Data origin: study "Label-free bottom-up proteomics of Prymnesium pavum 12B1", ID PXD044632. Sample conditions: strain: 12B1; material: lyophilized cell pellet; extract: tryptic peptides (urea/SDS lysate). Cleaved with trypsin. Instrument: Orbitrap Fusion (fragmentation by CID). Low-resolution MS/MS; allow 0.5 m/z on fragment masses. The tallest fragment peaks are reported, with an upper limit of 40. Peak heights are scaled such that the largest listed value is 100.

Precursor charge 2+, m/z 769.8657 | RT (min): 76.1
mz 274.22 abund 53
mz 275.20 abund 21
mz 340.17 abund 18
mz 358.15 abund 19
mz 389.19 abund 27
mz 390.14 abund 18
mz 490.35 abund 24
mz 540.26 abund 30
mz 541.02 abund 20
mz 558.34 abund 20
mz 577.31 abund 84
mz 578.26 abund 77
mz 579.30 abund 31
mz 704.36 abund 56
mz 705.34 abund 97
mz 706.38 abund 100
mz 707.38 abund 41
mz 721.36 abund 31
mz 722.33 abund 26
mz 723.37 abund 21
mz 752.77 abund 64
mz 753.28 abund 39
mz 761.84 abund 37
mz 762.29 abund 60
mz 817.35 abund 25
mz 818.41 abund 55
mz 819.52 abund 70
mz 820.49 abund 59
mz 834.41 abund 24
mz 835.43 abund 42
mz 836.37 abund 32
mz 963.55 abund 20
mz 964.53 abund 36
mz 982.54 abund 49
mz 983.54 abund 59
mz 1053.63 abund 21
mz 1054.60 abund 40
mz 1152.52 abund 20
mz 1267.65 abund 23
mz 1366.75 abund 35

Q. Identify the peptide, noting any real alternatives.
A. EEVEAYLQSTDVR, 0.99

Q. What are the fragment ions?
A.
274.22,y2
340.17,b3-18
358.15,b3
389.19,y3
490.35,y4
540.26,b5-18
558.34,b5
577.31,y5
705.34,y6
721.36,b6
761.84,parent-17(2+)
817.35,b7-17
818.41,y7
834.41,b7
963.55,y8-18

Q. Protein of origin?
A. DUF6815 domain-containing protein (AB1Y20_023403, A0AB34JDR4), residues 6 to 18.

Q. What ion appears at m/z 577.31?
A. The peak at m/z 577.31 is the ion y5, which here means the last 5 residues (STDVR), charge 1+.

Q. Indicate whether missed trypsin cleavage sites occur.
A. Missed cleavages: none.

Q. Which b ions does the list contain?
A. b3, b5, b6 and b7.